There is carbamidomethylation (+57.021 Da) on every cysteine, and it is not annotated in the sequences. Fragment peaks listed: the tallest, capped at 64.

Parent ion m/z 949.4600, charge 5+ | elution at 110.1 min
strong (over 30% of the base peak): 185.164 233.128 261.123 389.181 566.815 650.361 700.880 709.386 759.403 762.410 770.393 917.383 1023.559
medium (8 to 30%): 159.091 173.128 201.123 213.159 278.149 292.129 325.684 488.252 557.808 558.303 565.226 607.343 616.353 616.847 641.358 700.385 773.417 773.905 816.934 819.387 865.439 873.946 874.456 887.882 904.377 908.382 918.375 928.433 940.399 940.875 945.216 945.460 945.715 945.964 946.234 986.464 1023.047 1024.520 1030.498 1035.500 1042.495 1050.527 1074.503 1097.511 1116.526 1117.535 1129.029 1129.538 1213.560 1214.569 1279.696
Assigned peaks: 159.091 -> immonium W, 233.128 -> a2, 261.123 -> b2, 874.456 -> b7-NH3, 1213.560 -> y11-H2O, 1214.569 -> y11-H2O iso1
Rank 1: [Acetyl]-FAELFLKEKIRLDTTEKEWYWSVQNEWVWAGCPEAEGR (weak)
Measured neutral mass: 4742.264 Da

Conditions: This one is from Homo sapiens. The peptide ions were fragmented by HCD.